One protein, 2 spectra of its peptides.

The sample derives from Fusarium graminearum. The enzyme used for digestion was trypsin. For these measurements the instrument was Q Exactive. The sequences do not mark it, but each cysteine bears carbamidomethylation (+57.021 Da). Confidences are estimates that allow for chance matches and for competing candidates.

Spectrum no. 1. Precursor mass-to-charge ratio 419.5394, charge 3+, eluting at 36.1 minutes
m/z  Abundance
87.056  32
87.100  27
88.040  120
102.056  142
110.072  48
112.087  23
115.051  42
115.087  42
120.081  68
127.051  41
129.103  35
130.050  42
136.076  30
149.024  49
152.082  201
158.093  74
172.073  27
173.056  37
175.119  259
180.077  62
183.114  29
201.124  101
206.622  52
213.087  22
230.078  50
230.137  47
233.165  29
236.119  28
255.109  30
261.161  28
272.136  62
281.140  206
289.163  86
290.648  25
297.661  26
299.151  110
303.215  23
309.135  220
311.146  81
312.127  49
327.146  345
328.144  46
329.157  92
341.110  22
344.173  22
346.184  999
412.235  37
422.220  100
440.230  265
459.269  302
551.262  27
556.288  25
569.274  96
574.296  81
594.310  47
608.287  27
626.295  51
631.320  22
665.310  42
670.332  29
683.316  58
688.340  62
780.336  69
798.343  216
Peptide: (+42.01)-HFIEGGDLGNR
Reliability: probable
Runners-up: none found
Marked peaks:
y3	346.184
b2	327.146
y4	459.269
b3	440.230
y1	175.119
b2-H2O	309.135
b7	798.343
a1	152.082
Imm-E	102.056
Imm-D	88.040
a2	299.151
b3-H2O	422.220
b4	569.274
y3-NH3	329.157
y2	289.163
y5	574.296
y1-NH3	158.093
b7-H2O	780.336
Imm-F	120.081
y2-NH3	272.136
b1	180.077
y7	688.340
b6	683.316
b5	626.295
int. GGD	230.078
Imm-H	110.072
y4 2+	230.137
int. GG	115.051
b6-H2O	665.310
int. GD	173.056
a3	412.235
Imm-N	87.056
int. FI-CO	233.165
y7-H2O	670.332
int. FI	261.161
b4-H2O	551.262
b5-H2O	608.287
int. GN	172.073
y5-H2O	556.288
Imm-R-NH3	112.087
y6	631.320

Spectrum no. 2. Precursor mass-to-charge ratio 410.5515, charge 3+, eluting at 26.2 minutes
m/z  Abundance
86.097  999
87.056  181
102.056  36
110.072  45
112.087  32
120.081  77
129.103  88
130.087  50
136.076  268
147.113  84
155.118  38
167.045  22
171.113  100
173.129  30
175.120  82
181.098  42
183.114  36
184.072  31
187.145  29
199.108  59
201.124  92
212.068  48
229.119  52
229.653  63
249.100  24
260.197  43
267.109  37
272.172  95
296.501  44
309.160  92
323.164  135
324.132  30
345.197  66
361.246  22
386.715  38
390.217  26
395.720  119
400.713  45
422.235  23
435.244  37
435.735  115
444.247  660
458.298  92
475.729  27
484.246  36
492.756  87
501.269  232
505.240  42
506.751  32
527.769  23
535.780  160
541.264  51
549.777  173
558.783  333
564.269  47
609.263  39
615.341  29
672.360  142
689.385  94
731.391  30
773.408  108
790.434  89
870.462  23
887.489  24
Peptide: LS(+27.99)NPTGGFRPR
Reliability: probable
Runners-up: none found
Marked peaks:
Imm-L/I	86.097
y8 2+	444.247
y10 2+	558.783
y9 2+	501.269
Imm-N	87.056
y10-H2O 2+	549.777
y6-NH3	672.360
y7 2+	395.720
y8-NH3 2+	435.735
y7-NH3	773.408
int. PT-CO	171.113
y2	272.172
y6	689.385
a2	201.124
y7	790.434
y9-NH3 2+	492.756
y1	175.120
Imm-F	120.081
y6 2+	345.197
int. PT	199.108
b2	229.119
b5	541.264
y8 3+	296.501
int. PT-H2O	181.098
y7-H2O 2+	386.715
y8-H2O 2+	435.244
Imm-R-NH3	112.087
y5-NH3	615.341
y8	887.489
y8-NH3	870.462

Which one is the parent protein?
60S ribosomal protein L7 (FUG_LOCUS477604, A0A4E9EIP7, Gibberella zeae).

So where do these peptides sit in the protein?
LSNPTGGFRPR (254-264), HFIEGGDLGNR (268-278).

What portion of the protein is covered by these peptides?
The sequence coverage is 22 of 290 residues, equal to 8%.